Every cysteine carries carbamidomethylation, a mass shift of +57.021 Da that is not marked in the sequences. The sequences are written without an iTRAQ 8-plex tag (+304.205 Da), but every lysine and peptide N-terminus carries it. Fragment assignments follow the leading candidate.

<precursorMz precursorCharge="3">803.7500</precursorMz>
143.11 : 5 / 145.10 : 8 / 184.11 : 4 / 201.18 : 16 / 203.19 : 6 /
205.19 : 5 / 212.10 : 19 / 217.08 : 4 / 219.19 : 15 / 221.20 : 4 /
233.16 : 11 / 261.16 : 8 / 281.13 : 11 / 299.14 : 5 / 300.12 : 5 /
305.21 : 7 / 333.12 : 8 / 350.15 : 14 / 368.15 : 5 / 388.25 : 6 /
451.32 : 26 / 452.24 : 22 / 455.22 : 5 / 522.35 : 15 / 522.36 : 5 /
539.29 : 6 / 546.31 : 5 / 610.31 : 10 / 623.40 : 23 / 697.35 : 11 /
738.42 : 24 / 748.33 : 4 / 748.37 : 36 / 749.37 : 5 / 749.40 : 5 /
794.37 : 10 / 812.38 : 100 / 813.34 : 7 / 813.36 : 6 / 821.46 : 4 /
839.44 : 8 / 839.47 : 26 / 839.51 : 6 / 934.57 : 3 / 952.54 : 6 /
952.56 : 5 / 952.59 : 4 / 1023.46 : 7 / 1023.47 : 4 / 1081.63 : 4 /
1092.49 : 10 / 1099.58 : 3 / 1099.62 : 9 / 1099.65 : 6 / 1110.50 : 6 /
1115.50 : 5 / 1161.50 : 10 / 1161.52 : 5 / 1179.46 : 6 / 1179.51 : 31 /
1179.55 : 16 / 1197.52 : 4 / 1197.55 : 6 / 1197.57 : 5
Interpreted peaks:
- 451.32: y(1) +K
- 522.36: y(2) +A
- 623.40: y(3) +T
- 738.42: y(4) +D
- 839.47: y(5) +T
- 952.56: y(6) +L
- 1099.62: y(7) +F
- 452.24: b(1) +M[Oxidation]
- 539.29: b(2) +S
- 610.31: b(3) +A
- 697.35: b(4) +S
- 812.38: b(5) +D
- 1023.47: b(7) +PN
- 1110.50: b(8) +S
- 1197.55: b(9) +S
- 821.46: y(5)-18
- 934.57: y(6)-18
- 1081.63: y(7)-18
- 748.37: b(5)-64
- 794.37: b(5)-18
- 1092.49: b(8)-18
- 1179.51: b(9)-18
- 184.11: int(PN-28)
- 212.10: int(PN)
- 217.08: int(TD)
- 233.16: int(IF-28)
- 261.16: int(IF)
- 281.13: int(PNS-18)
- 299.14: int(PNS)
- 300.12: int(SDP)
- 305.21: intact tag
Hits:
1) M[Oxidation]SASDPNSSIFLTDTAK [almost certain]
Monoisotopic mass: 2408.2355 Da
Precursor error: -3.0 ppm
Share of listed intensity explained: 66%
Backbone bonds with an ion: 15 of 16
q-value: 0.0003
Protein match: Tryptophan--tRNA ligase, cytoplasmic (WARS1, A0ABI7XNA1)
Species: Felis catus

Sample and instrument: This sample is of Felis catus origin. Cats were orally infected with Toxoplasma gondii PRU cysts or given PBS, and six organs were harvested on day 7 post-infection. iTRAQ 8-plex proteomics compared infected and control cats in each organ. Recorded for this sample: time: 7 days post-infection. The proteins had been digested by trypsin. The instrument in this experiment was TripleTOF 5600.